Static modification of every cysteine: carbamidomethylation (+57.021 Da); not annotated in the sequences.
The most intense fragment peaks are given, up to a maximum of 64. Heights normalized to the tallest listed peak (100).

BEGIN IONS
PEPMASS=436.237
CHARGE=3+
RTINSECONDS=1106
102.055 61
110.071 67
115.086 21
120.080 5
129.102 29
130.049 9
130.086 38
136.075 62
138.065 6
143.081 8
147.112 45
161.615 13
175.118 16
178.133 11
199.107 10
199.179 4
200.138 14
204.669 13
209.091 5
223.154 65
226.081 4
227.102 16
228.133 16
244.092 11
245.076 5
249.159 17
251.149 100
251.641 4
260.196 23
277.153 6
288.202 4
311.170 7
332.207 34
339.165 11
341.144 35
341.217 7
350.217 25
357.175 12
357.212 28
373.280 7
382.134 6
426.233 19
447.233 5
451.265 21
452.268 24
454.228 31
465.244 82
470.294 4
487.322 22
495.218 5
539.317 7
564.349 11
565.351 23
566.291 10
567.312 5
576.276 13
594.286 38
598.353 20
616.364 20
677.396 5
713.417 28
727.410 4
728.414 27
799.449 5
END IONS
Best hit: HLVDEPQ(deam)NLIK
Posterior probability: 95%
Elemental formula: C58H95N15O19
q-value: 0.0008
Taxon: Bos taurus
Observed mass: 1305.689 Da
Order not fixed by the main ion series: H1-L2
Assigned peaks:
102.055  immonium E
110.071  immonium H
129.102  y1-H2O
130.086  y1-NH3
147.112  y1
199.107  int(EP-CO)
200.138  int(NL-CO)
209.091  int(EP-H2O)
223.154  a2
227.102  int(EP)
228.133  int(NL)
244.092  int(Q(deam)N)
245.076  int(DE)
251.149  b2
260.196  y2
332.207  b3-H2O
341.144  int(PQ(deam)N)
341.217  int(NLI)
350.217  b3
357.175  int(Q(deam)NL)
357.212  y6^2
373.280  y3
447.233  b4-H2O
454.228  int(PQ(deam)NL)
465.244  b4
470.294  y4-NH3
487.322  y4
566.291  a5
567.312  int(PQ(deam)NLI)
576.276  b5-H2O
594.286  b5
616.364  y5
713.417  y6

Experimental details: The sample derives from Mus musculus. The digest was prepared with trypsin. Fragmentation was carried out by HCD, with Q Exactive as the instrument.